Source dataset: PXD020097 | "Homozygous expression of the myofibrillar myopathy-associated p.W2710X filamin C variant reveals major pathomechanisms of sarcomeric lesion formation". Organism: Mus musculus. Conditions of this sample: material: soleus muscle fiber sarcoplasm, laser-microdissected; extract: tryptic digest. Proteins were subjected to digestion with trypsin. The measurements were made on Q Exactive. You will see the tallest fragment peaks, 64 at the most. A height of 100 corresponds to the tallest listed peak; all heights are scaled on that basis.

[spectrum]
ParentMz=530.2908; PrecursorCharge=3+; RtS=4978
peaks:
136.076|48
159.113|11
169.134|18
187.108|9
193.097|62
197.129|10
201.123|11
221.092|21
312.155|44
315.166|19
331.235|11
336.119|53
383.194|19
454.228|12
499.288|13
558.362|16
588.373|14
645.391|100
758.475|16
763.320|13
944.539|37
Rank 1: GYDLPVDAISVQLAK
Reliability: confident, 99%
Alternatives: none close
PTMs: none | Formula: C72H117N17O23 | Cleavages seen: 7 of 14 | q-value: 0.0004 | Source protein: Nebulin (Neb, A0A571BF58) | Organism: Mus musculus | Order not fixed by the main ion series: G1-Y2, L4-V6, D7-A8, V11-Q12, L13-K15
Assigned peaks: 136.076 Y immonium; 159.113 SV-CO internal; 169.134 PV-CO internal; 187.108 SV internal; 193.097 a2; 197.129 PV internal; 201.123 y2-NH3; 221.092 b2; 312.155 PVD internal; 315.166 SVQ internal; 331.235 y3; 336.119 b3; 383.194 PVDA internal; 558.362 y5; 645.391 y6; 758.475 y7; 944.539 y9